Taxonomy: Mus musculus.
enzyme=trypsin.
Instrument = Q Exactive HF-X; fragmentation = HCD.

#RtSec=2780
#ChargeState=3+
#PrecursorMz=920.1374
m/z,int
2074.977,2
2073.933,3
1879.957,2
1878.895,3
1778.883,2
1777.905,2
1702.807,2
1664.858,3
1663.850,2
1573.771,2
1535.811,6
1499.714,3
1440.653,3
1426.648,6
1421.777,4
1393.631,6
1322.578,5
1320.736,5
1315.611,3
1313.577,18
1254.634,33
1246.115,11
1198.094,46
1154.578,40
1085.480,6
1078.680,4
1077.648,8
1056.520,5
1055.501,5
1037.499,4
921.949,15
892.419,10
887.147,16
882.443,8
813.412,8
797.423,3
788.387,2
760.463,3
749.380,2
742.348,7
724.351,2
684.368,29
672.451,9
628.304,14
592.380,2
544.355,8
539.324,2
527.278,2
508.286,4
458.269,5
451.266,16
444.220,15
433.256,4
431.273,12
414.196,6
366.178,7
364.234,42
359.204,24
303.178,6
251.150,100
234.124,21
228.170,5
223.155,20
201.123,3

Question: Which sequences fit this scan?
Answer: LHISPSNMTNQNTNEYLEKIKQR (almost certain, 99%)

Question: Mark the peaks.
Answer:
201.123  internal IS
223.155  a2
251.150  b2
303.178  y2
364.234  b3
431.273  y3
433.256  b4-H2O
451.266  b4
539.324  y8(2+)
544.355  y4
672.451  y5
749.380  b7
882.443  y22(3+)
1077.648  y8
1154.578  y19(2+)
1198.094  y20(2+)
1246.115  y21-NH3(2+)
1254.634  y21(2+)
1320.736  y10
1421.777  y11
1535.811  y12
1663.850  y13
1664.858  y13 M+1
1777.905  y14